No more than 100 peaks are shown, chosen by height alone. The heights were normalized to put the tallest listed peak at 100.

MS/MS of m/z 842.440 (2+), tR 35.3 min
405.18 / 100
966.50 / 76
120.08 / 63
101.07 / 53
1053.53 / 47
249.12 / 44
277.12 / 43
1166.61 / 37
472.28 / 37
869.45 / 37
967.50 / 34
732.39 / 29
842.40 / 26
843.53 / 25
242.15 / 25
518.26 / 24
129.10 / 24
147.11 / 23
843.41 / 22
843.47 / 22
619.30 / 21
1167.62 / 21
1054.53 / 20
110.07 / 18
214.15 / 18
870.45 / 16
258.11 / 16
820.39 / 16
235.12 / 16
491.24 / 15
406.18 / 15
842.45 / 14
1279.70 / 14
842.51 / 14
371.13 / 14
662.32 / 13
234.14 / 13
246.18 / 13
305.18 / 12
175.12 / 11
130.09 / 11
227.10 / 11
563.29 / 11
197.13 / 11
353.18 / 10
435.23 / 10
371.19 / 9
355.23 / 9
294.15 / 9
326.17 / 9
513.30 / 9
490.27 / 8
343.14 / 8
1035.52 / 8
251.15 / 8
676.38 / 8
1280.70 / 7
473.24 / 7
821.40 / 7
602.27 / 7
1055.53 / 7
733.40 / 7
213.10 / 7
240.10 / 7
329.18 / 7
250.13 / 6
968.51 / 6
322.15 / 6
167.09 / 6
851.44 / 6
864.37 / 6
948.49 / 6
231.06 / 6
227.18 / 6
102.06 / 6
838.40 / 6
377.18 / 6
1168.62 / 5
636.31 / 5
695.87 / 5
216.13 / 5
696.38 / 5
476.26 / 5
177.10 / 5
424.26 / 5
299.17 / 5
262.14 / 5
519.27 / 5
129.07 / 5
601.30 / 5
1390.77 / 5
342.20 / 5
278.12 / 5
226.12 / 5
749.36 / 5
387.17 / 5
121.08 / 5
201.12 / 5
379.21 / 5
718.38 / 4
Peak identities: y1+ +K 147.11 | y2+ +S 234.14 | y3+ +A 305.18 | y5+ +GE 491.24 | y6+ +Q 619.30 | y7+ +L 732.39 | y8+ +H 869.45 | y8++ 435.23 | y9+ +P 966.50 | y10+ +S 1053.53 | y11+ +L 1166.61 | y12+ +L 1279.70 | b2+ +FE 277.12 | b3+ +Q 405.18 | b4+ +L 518.26 | b6+ +LS 718.38 | y1-H2O+ 129.10 | y1-NH3+ 130.09 | y2-H2O+ 216.13 | y5-H2O+ 473.24 | y6-H2O+ 601.30 | y6-NH3+ 602.27 | y8-H2O+ 851.44 | y9-H2O+ 948.49 | y10-H2O+ 1035.52 | y13-NH3++ 695.87 | b3-H2O+ 387.17 | a2+ 249.12 | a3+ 377.18 | internal-LS 201.12 | internal-QL-CO 214.15 | internal-LL 227.18 | internal-PH 235.12 | internal-EQ-H2O 240.10 | internal-QL 242.15 | internal-HL 251.15 | internal-EQ 258.11 | internal-LQG 299.17 | internal-SPH 322.15 | internal-EQL-H2O 353.18 | internal-QLL 355.23 | internal-EQL 371.19 | internal-HLQ 379.21 | internal-PHLQ 476.26 | internal-PHLQGE 662.32 | imm. Q 101.07 | imm. E 102.06 | imm. H 110.07 | imm. F 120.08 | imm. F M+1 121.08 | a2+ M+1 250.13 | b2+ M+1 278.12 | b3+ M+1 406.18 | b4+ M+1 519.27 | y13-NH3++ M+1 696.38 | y8+ M+1 870.45 | y9+ M+1 967.50 | y9+ M+2 968.51 | y10+ M+1 1054.53 | y10+ M+2 1055.53 | y11+ M+1 1167.62 | y11+ M+2 1168.62 | y12+ M+1 1280.70
Best hit: FEQLLSPHLQGEASK
Confidence: confident, 99%
Close rivals: n/a
PTMs: none | Elemental formula: C75H118N20O24 | Monoisotopic mass: 1682.8628 Da | Intensity explained: 74% | Protein's organism: Homo sapiens | Neutral mass: 1682.865 Da | Order not shown by the fragments: F1-E2, G11-E12

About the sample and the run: Taxonomy: Homo sapiens. The sample: clinical group: histologically normal; time: adult; material: lung; extract: basic reversed-phase peptide fractionation; method: basic reversed-phase fractionation, LTQ Orbitrap Velos; fraction: 14. Peptide fragmentation: HCD.